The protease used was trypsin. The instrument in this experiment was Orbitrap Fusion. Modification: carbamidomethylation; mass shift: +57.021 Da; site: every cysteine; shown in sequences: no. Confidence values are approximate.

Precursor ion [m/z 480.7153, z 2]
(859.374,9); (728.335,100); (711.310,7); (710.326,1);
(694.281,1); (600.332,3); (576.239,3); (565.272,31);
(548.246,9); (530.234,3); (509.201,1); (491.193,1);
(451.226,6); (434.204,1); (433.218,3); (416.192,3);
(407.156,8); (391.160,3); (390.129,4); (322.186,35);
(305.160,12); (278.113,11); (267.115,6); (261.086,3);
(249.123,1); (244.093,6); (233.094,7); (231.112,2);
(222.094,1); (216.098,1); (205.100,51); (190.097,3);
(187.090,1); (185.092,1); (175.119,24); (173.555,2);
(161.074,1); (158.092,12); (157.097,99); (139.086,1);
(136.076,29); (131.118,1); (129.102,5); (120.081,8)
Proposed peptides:
#1 TMYNEFR [99%]
Modifications: none
Error: -1.1 ppm
Share of listed intensity explained: 72%
Backbone bonds with an ion: 6 of 6
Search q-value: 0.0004
Annotation:
immonium F	120.081
immonium Y	136.076
y1-NH3	158.092
y1	175.119
a2	205.100
int. NE-CO	216.098
b2	233.094
int. NE	244.093
int. YN	278.113
y2-NH3	305.160
y2	322.186
int. NEF	391.160
int. YNE	407.156
y3-H2O	433.218
y3-NH3	434.204
y3	451.226
y4-NH3	548.246
y4	565.272
y5-H2O	710.326
y5-NH3	711.310
y5	728.335
y6	859.374